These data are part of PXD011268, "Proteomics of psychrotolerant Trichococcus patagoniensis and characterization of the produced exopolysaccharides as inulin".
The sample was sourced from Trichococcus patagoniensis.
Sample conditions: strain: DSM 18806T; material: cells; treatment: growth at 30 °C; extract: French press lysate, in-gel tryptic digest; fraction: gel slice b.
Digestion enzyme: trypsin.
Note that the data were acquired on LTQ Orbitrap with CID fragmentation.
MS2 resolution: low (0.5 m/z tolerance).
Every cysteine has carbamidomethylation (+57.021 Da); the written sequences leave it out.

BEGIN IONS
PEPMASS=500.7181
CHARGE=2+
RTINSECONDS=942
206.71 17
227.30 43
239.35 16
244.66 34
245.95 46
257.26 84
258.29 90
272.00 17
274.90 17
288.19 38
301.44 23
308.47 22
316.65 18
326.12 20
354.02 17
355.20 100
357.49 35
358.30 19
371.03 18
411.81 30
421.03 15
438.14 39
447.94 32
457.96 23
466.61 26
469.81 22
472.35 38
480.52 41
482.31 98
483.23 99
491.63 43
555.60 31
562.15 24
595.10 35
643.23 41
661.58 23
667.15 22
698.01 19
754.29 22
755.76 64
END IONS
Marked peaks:
491.63,precursor-H2O++
643.23,y_5+
Putative peptide: DELYDAM[Oxidation]K, probability 90%
Formula: C42H65N9O17S; Calculated monoisotopic mass: 999.4219 Da; Mass error: -0.3 ppm; Explained intensity: 6%; Bonds covered: 1 of 7; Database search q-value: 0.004; Source protein: Foldase protein PrsA (prsA, A0A2T5IQV6); Location: 38-45; Measured neutral mass: 999.422 Da; Order not fixed by the main ion series: D1-L3, Y4-K8